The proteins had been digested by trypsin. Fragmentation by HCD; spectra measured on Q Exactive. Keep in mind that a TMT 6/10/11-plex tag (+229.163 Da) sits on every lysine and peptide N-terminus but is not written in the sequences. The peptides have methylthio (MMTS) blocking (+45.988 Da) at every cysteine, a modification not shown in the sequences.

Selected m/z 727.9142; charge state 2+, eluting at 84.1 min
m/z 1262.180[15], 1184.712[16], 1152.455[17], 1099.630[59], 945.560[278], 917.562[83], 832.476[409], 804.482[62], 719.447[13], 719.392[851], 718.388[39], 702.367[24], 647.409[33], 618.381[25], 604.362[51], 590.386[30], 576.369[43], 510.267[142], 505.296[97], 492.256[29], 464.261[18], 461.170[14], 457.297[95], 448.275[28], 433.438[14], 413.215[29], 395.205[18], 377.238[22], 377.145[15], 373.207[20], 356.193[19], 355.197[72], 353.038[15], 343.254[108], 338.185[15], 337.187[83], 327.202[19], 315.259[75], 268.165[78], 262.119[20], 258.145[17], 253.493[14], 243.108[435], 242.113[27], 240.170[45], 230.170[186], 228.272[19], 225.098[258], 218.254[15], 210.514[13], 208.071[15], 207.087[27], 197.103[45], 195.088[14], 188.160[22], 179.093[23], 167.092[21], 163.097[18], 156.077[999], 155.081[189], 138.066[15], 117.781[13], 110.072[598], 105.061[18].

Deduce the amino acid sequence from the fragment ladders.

A precursor at m/z 727.9142 with charge 2+ means a neutral mass of 1453.814 Da.

y ladder, read from the C-terminal end, beginning with water plus a proton (19.018):
y1 156.077: +137.059 = H
y2 243.108: +87.031 = S
y3 356.193: +113.085 = L/I
y4 413.215: +57.022 = G
y5 510.267: +97.052 = P
Step from the last y ion to MH+: 944.55 = a gap, left open

We read the b series from the N-terminus, starting from a proton (1.007):
b1 343.254: +342.247 = L/I with the terminal +229.16
b2 457.297: +114.043 = N
b3 604.362: +147.065 = F
b4 719.392: +115.030 = D
b5 832.476: +113.084 = L/I
b6 945.560: +113.084 = L/I
b8 1099.630: +154.070 = tentatively G + P, order unknown
What remains between the final b ion and the whole peptide (MH+, less water)? 337.18 = a gap, left open

The matching sequence is LNFDLLPGLSH, which has a calculated mass of 1453.813 Da. The steps do not tell L from I, so the letters chosen there are not shown by the ladders.

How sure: almost certain, 99%
Marked peaks:
110.072 → imm(H)
138.066 → y1-H2O
155.081 → PG internal
156.077 → y1
225.098 → y2-H2O
230.170 → cleaved tag
243.108 → y2
258.145 → GLS internal
262.119 → NF internal
268.165 → LPG internal
315.259 → a1
338.185 → y3-H2O
343.254 → b1
355.197 → PGLS internal
356.193 → y3
377.145 → NFD internal
395.205 → y4-H2O
413.215 → y4
457.297 → b2
492.256 → y5-H2O
510.267 → y5
576.369 → a3
604.362 → b3
702.367 → b4-NH3
719.392 → b4
804.482 → a5
832.476 → b5
917.562 → a6
945.560 → b6
1099.630 → b8